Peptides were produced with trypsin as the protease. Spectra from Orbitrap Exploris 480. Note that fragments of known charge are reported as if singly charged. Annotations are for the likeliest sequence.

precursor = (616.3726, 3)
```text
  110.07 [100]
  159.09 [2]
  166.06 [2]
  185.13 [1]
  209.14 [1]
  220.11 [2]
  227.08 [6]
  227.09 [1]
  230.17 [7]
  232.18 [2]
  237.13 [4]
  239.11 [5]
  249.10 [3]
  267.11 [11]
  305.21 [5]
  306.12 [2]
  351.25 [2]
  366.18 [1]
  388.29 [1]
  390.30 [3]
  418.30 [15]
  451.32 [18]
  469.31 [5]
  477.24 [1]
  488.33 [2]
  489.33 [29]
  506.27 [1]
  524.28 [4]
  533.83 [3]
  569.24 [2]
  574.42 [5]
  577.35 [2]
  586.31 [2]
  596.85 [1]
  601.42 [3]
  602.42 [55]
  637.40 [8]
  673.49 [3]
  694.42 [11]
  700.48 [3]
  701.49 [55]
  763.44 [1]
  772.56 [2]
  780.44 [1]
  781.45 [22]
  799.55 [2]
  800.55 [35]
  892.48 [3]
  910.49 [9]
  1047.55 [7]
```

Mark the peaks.
451.32	y1 +K[+304.2071]
637.40	y2 +W
694.42	y3 +G
781.45	y4 +S
910.49	y5 +E
1047.55	y6 +H
524.28	y6^2+
418.30	b1 +[+304.2071]-L
489.33	b2 +A
602.42	b3 +L
701.49	b4 +V
800.55	b5 +V
469.31	b6^2+ +H
533.83	b7^2+ +E
577.35	b8^2+ +S
763.44	y4-H2O
892.48	y5-H2O
596.85	b9-H2O^2+
390.30	a1
574.42	a3
673.49	a4
772.56	a5
185.13	internal AL
209.14	internal VH-CO
237.13	internal VH
239.11	internal HE-CO
249.10	internal HE-H2O
267.11	internal HE
366.18	internal VHE
110.07	imm(H)
159.09	imm(W)
305.21	tag ion

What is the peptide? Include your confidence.
[+304.2071]-LALVVHESGWK[+304.2071]
Confidence: high

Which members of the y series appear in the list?
y1, y2, y3, y4, y5 and y6.

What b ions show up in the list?
b1, b2, b3, b4, b5, b6, b7 and b8.